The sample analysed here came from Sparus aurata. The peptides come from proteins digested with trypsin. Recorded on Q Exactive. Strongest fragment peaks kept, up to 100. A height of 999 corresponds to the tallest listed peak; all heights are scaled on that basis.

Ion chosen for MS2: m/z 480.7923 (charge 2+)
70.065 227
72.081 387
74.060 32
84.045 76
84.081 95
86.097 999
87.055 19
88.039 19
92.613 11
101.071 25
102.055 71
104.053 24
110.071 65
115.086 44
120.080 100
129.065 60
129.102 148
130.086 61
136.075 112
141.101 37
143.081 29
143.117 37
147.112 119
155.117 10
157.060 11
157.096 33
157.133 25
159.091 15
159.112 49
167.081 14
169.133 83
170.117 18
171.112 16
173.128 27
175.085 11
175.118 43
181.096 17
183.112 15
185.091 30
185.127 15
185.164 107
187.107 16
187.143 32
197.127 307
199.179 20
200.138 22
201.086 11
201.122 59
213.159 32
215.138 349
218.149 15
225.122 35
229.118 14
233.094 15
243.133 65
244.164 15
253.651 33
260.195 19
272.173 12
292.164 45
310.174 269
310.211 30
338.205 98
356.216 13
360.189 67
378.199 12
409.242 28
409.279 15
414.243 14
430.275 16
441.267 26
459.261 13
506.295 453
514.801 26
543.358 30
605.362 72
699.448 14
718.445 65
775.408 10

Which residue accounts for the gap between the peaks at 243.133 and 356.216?
Difference 113.083, in line with leucine or isoleucine (L/I) (residue mass 113.084).

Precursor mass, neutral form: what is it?
From (m/z − 1.00728) × 2 we get 959.570 Da.

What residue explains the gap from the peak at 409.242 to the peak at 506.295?
Peak-to-peak difference 97.053; matches proline (P), residue mass 97.053.

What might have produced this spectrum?
EILVPVYK
Probability: 0.99

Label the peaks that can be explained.
147.112: y1
310.174: y2
409.242: y3
506.295: y4
253.651: y4(2+)
605.362: y5
718.445: y6
243.133: b2
356.216: b3
129.102: y1-18
130.086: y1-17
292.164: y2-18
225.122: b2-18
338.205: b3-18
102.055: a1
215.138: a2
169.133: int VP-28
185.164: int LV-28
197.127: int VP
213.159: int LV
310.211: int LVP
360.189: int PVY
409.279: int LVPV
459.261: int VPVY
70.065: immonium P
72.081: immonium V
84.045: immonium E-18
84.081: immonium K-17
86.097: immonium L/I
136.075: immonium Y

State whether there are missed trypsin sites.
No, none.

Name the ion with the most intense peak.
Assignment for m/z 86.097: immonium L/I, i.e. the immonium ion of leucine or isoleucine.

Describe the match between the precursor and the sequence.
The m/z should be 480.7919 in theory, so the error is +0.9 ppm.